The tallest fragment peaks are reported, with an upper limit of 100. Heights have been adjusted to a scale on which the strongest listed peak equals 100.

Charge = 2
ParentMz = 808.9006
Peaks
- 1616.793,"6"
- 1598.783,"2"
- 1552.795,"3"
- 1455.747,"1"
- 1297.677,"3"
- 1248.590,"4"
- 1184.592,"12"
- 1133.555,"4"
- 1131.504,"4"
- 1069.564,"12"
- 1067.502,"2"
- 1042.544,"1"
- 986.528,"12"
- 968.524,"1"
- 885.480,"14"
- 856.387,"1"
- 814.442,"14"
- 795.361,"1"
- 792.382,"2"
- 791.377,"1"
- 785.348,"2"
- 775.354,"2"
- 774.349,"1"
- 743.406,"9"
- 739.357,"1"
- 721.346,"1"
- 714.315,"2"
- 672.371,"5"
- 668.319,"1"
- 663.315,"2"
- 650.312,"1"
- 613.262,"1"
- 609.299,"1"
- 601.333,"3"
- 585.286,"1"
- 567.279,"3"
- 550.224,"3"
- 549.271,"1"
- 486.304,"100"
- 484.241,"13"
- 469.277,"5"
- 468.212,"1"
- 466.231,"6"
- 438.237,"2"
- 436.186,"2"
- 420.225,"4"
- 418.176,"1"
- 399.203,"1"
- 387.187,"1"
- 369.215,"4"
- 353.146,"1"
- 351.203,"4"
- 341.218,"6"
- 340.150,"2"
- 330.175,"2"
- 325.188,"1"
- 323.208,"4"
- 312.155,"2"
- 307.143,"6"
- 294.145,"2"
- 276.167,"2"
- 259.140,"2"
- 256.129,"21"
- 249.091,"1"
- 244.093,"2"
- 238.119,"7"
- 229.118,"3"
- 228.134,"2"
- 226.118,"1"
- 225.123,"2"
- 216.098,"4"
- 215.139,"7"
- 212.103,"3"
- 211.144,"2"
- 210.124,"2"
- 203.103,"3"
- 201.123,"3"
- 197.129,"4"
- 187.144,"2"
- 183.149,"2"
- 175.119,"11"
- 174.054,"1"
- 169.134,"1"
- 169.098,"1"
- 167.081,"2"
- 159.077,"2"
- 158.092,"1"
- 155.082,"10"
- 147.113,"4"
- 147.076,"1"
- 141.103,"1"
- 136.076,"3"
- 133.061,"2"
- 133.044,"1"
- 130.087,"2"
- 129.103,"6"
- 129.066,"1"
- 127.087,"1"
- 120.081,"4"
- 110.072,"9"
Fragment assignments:
ion	m/z
y1	175.119
y2	276.167
y4	486.304
y5	601.333
y6	672.371
y7	743.406
y8	814.442
y9	885.480
y10	986.528
y11	1133.555
y12	1248.590
b2	155.082
b3	256.129
b4	369.215
b5	484.241
b12	1131.504
y1-NH3	158.092
y2-NH3	259.140
y4-NH3	469.277
y10-H2O	968.524
y11-CH4SO	1069.564
y12-CH4SO	1184.592
y13-CH4SO	1297.677
y15-CH4SO	1455.747
b3-H2O	238.119
b4-H2O	351.203
b5-H2O	466.231
b6-CH4SO	567.279
b6-H2O	613.262
b7-H2O	714.315
b8-H2O	785.348
b9-H2O	856.387
b12-CH4SO	1067.502
a2	127.087
a3	228.134
a4	341.218
parent	1616.793
int(GT)	159.077
int(PL-CO)	183.149
int(TL-CO)	187.144
int(TL-H2O)	197.129
int(LD-CO)	201.123
int(PL)	211.144
int(TL)	215.139
int(LD)	229.118
int(M(ox)T)	249.091
int(GTLD)	387.187
Shortlist:
- PGTLDM(ox)TAAAADPLTR 99%
Formula: C67H113N19O25S; Calculated mass: 1615.7876 Da; Precursor mass error: -0.6 ppm; Share of listed intensity explained: 74%; Backbone bonds with an ion: 13 of 15; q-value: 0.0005

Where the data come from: Species in the dataset: Spodoptera frugiperda and Trichoplusia ni. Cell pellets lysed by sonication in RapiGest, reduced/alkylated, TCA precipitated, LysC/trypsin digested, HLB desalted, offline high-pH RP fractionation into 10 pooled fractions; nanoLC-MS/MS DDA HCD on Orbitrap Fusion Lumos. Recorded for this sample: strain: Sf21; material: cells; extract: tryptic peptides, high pH reversed-phase prefractionated; method: MaxQuant Andromeda peak list, HCD FTMS. The protease here was trypsin. The peak lists were processed by MaxQuant, which moves fragments of known charge to their 1+ m/z.